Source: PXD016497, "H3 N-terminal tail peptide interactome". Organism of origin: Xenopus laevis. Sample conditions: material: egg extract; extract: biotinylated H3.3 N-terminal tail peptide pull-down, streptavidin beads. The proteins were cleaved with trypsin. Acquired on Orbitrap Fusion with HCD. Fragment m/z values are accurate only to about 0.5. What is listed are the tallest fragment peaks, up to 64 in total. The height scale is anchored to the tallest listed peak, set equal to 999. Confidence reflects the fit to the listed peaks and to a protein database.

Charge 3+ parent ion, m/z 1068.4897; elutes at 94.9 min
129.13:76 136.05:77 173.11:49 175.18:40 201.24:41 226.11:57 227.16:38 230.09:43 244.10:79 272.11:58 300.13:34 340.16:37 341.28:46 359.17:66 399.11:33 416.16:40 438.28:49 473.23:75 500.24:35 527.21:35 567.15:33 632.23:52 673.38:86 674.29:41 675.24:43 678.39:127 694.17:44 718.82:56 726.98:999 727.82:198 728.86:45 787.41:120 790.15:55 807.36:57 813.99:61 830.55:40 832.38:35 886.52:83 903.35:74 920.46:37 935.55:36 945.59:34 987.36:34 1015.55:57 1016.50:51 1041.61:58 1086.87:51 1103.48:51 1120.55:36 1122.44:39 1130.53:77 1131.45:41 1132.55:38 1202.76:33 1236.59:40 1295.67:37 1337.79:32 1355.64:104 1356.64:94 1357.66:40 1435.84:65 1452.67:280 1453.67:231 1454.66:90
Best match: DNSDFDLLTVSETANEPPQDEVNSLNSPR [0.99]
Calculated monoisotopic mass: 3202.4538 Da
Error: -2.0 ppm
Bonds covered: 16 of 28
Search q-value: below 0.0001
Protein: Eukaryotic translation initiation factor 3 subunit D (eif3d, Q7ZTM9)
Protein positions: 285-313
Organism: Xenopus laevis
Order not fixed by the main ion series: D1-N2, S3-D6, T9-V10, S11-E16, P18-Q19, S24-L25
Interpreted peaks: 726.98 is y13^2+ | 1452.67 is y13 | 1453.67 is y13 13C | 678.39 is y12^2+ | 787.41 is y7 | 1355.64 is y12 | 1356.64 is y12 13C | 673.38 is y6 | 886.52 is y8 | 1130.53 is y10 | 473.23 is y4 | 903.35 is b8-NH3 | 359.17 is y3 | 272.11 is y2 | 807.36 is b7 | 1015.55 is y9 | 1103.48 is b10-NH3 | 341.28 is y3-H2O | 694.17 is b6 | 230.09 is b2 | 674.29 is y6 13C | 1131.45 is y10 13C | 175.18 is y1 | 920.46 is b8 | 1120.55 is b10 | 300.13 is b3-NH3